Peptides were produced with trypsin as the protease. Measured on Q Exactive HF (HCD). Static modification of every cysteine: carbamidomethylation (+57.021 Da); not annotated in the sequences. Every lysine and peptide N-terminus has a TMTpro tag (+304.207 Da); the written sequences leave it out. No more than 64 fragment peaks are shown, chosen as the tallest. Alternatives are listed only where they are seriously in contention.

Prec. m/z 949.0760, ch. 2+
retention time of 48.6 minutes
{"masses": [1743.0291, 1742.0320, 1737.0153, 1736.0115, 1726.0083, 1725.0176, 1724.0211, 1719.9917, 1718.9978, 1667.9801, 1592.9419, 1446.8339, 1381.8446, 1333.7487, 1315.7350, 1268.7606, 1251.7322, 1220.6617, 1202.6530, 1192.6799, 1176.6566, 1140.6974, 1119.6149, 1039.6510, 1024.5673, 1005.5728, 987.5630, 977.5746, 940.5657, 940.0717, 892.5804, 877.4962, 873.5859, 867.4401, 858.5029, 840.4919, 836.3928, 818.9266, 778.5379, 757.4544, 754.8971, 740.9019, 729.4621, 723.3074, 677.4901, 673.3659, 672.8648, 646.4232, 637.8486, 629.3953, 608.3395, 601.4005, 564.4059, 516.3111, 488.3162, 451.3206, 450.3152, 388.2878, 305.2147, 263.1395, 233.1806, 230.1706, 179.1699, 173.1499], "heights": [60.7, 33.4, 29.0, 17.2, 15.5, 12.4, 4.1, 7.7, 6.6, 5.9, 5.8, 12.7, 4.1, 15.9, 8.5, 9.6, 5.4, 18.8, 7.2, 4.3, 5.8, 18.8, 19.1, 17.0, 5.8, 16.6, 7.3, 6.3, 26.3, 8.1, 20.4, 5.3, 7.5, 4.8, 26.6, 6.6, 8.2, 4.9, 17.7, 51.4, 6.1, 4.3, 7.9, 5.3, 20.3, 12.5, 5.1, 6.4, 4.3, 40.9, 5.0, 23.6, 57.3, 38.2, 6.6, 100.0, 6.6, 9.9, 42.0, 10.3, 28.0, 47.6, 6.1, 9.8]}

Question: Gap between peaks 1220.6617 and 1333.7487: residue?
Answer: The gap is 113.0870, which matches leucine or isoleucine (L/I), residue mass 113.0841.

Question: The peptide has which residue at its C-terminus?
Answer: Lysine, i.e. K.

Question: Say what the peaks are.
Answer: 451.3206 y1; 564.4059 y2; 757.4544 b4; 305.2147 tag ion; 629.3953 b3; 516.3111 b2; 858.5029 b5; 940.5657 p-NH3++; 601.4005 a3; 892.5804 y5; 677.4901 y3; 1119.6149 b7; 1140.6974 y7; 1220.6617 b8; 778.5379 y4; 1039.6510 y6; 1005.5728 b6; 1333.7487 b9; 1446.8339 b10; 1268.7606 y8; 1315.7350 b9-H2O; 940.0717 p-H2O++; 729.4621 a4; 987.5630 b6-H2O; 1202.6530 b8-H2O; 488.3162 a2; 840.4919 b5-H2O; 977.5746 a6; 1251.7322 y8-NH3; 1381.8446 y9

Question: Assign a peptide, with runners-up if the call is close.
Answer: {"PNLQTFNTILK": "99%"}

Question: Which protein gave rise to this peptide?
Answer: Small ribosomal subunit protein mS39 (PTCD3, Q96EY7), residues 330 to 340.